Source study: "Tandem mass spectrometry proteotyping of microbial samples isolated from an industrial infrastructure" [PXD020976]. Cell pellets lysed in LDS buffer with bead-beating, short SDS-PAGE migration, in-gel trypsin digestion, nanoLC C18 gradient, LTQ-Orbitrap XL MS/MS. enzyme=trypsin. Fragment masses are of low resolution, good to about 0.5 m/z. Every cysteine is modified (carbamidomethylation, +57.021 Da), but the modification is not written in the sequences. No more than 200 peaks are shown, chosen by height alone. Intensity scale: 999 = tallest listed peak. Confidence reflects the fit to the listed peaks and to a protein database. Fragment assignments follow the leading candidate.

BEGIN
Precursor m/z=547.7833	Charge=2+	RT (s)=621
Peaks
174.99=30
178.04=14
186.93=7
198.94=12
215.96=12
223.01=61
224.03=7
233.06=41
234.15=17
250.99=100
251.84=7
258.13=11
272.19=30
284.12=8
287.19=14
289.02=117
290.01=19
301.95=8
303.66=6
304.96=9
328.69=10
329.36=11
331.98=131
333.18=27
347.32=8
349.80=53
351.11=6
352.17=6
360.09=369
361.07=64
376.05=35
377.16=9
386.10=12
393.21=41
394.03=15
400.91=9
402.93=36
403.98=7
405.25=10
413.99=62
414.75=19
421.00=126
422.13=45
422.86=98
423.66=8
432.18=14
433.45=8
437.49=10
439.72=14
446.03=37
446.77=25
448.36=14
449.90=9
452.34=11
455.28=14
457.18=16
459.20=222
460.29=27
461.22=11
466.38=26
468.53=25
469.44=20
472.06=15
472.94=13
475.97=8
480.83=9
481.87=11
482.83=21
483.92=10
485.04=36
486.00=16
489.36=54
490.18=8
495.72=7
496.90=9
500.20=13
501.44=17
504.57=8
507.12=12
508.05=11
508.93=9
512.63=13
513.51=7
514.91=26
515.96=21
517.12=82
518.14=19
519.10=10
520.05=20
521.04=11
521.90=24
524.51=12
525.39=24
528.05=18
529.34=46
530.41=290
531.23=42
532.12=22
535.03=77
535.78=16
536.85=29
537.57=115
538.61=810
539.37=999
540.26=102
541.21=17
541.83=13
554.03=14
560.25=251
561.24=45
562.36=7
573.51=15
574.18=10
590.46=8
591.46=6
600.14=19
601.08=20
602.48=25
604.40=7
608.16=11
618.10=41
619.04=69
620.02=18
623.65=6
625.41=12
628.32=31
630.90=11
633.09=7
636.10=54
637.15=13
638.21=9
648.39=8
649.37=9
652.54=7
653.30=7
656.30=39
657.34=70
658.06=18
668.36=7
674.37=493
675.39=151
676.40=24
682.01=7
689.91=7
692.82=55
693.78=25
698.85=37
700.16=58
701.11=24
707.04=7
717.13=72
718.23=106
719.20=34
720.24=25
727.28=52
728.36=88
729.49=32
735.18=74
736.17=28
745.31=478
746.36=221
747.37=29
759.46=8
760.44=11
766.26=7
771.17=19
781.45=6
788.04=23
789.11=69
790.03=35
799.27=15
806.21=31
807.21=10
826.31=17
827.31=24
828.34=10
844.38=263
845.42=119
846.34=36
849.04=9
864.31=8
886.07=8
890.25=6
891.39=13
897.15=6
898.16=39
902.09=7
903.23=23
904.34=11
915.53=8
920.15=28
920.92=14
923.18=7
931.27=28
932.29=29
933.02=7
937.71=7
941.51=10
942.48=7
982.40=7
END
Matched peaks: y1 174.99, a2 223.01, b2-18 233.06, b2 250.99, y2 289.02, b3-18 331.98, y3 360.09, y3 M+1 361.07, a4 393.21, b4 421.00, b4 M+1 422.13, y8(2+) 422.86, y4 459.20, y4 M+1 460.29, b5-18 517.12, precursor-18(2+) 538.61, y5 560.25, y5 M+1 561.24, b6-18 618.10, b6 636.10, b6 M+1 637.15, y6-18 656.30, y6 674.37, y6 M+1 675.39, b7-17 718.23, b7-17 M+1 719.20, y7-18 727.28, y7-17 728.36, y7-17 M+1 729.49, b7 735.18, b7 M+1 736.17, y7 745.31, y7 M+1 746.36, b8 806.21, b8 M+1 807.21, y8-17 827.31, y8-17 M+1 828.34, y8 844.38, y8 M+1 845.42
Possible identities: {"YSVANTVANR": "very high"}
Mods: none | Elemental formula: C46H75N15O16 | Calculated monoisotopic mass: 1093.5516 Da | Mass error: +0.4 ppm | Backbone bonds with an ion: 8 of 9 | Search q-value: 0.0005 | Protein match: TonB-dependent receptor BfrD (bfrD, A0ABM9IQM6) | Order not shown by the fragments: Y1-S2